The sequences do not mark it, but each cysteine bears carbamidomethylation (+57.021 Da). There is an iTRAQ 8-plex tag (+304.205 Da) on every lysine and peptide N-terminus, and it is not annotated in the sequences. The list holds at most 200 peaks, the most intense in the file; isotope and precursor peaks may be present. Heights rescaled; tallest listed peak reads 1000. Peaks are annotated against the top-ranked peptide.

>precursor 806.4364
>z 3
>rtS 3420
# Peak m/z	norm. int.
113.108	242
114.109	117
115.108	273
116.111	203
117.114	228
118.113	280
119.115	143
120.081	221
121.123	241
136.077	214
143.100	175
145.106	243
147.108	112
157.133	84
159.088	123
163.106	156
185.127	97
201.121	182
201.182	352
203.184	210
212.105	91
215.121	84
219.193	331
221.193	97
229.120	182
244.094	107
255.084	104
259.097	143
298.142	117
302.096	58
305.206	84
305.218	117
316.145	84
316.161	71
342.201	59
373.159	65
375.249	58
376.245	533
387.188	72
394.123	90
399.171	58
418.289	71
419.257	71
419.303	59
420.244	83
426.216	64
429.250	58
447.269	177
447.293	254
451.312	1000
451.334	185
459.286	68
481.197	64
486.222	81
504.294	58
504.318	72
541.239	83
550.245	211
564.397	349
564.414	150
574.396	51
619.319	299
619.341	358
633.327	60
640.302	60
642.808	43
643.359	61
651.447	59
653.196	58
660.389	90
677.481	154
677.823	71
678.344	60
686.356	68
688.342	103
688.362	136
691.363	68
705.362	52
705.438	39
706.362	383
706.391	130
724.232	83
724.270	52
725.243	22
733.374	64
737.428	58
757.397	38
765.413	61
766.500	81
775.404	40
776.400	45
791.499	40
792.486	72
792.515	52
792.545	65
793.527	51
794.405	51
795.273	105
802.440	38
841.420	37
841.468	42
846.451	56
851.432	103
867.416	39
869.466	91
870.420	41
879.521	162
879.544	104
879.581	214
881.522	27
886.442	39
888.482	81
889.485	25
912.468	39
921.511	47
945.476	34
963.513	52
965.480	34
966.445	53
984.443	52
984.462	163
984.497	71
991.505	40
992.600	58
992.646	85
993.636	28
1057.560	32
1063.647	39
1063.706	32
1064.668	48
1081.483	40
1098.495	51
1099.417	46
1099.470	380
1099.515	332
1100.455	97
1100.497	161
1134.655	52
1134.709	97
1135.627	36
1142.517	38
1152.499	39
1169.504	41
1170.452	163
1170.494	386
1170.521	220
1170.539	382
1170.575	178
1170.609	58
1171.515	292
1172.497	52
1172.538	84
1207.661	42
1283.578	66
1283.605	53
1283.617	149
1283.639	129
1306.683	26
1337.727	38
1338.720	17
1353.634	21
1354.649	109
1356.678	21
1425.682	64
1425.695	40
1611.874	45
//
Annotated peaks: 451.312 = y1 +K, 564.397 = y2 +L, 677.481 = y3 +L, 792.515 = y4 +D, 879.544 = y5 +S, 992.646 = y6 +L, 1063.647 = y7 +A, 1134.709 = y8 +A, 376.245 = b1 +A, 447.293 = b2 +A, 504.318 = b3 +G, 619.341 = b4 +D, 706.362 = b5 +S, 984.462 = b7 +YD, 1099.470 = b8 +D, 1170.521 = b9 +A, 1283.617 = b10 +I, 1354.649 = b11 +A, 1425.682 = b12 +A, 688.362 = b5-H2O, 851.432 = b6-H2O, 966.445 = b7-H2O, 1081.483 = b8-H2O, 1152.499 = b9-H2O, 244.094 = AGD internal, 302.096 = DDA internal, 342.201 = DLL internal, 387.188 = ALSD internal, 394.123 = YDD internal, 136.077 = imm(Y), 113.108 = reporter ion, 114.109 = reporter ion, 115.108 = reporter ion, 116.111 = reporter ion, 117.114 = reporter ion, 118.113 = reporter ion, 119.115 = reporter ion
Matches:
* AAGDSYDDAIAALSDLLK 0.99
Chemical formula: C92[13C]14H173N25[15N]2O36 | Calculated mass: 2416.2947 Da | Mass error: -3.0 ppm | Share of listed intensity explained: 37% | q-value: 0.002 | Protein: Carbonic anhydrase (Ahy_B03g062761, A0A444ZV68) | Protein positions: 24-41 | Taxon: Arachis hypogaea | Neutral mass: 2416.287 Da

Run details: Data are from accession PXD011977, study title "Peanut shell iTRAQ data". The sample under study is from Arachis hypogaea. The sample: run type: fraction series; material: shell; extract: high-pH reversed-phase peptide fraction; itraq channels: mixed treatment conditions. Digested with trypsin. Source instrument: TripleTOF 5600.